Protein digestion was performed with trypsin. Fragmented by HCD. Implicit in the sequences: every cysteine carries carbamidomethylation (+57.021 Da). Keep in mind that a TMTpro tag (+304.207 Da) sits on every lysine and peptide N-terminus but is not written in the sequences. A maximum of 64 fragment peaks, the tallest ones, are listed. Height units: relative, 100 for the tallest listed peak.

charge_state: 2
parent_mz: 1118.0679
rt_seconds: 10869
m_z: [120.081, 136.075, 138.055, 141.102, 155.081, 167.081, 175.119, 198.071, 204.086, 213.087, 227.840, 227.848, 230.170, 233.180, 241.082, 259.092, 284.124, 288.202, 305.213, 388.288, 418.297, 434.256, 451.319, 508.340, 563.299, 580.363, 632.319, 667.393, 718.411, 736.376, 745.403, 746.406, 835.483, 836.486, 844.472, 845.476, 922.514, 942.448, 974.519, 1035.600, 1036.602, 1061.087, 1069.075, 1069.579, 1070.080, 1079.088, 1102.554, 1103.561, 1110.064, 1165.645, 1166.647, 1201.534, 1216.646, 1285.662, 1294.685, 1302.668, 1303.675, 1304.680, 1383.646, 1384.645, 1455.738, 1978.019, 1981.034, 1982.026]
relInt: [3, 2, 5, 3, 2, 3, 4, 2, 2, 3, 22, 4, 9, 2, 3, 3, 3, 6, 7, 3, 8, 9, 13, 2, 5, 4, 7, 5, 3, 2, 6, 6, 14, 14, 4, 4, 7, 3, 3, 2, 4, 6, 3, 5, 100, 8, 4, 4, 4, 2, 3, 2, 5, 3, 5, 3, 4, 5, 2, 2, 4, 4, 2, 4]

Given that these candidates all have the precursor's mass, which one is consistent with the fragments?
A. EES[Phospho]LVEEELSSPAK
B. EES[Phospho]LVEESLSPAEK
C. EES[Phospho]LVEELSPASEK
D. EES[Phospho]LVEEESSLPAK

The answer is EES[Phospho]LVEELSPASEK, option C. Ion types: b and y; matched: 5 for A, 7 for B, 9 for C and 5 for D.

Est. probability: 0.99
Peak assignments: intact tag (305.213), b1 (434.256), y1 (451.319), b2 (563.299), y2 (580.363), b3-H3PO4 (632.319), y3 (667.393), b4-H3PO4 (745.403), y5 (835.483), y5 13C (836.486), b5-H3PO4 (844.472), b5-H3PO4 13C (845.476), y6 (922.514), b5 (942.448), y7 (1035.600), precursor-H3PO4 2+ (1069.075), precursor-H3PO4 2+ 13C (1069.579), b7-H3PO4 (1102.554), b7-H3PO4 13C (1103.561), b9-H3PO4 (1302.668), b9-H3PO4 13C (1303.675), b9-H3PO4 13C2 (1304.680)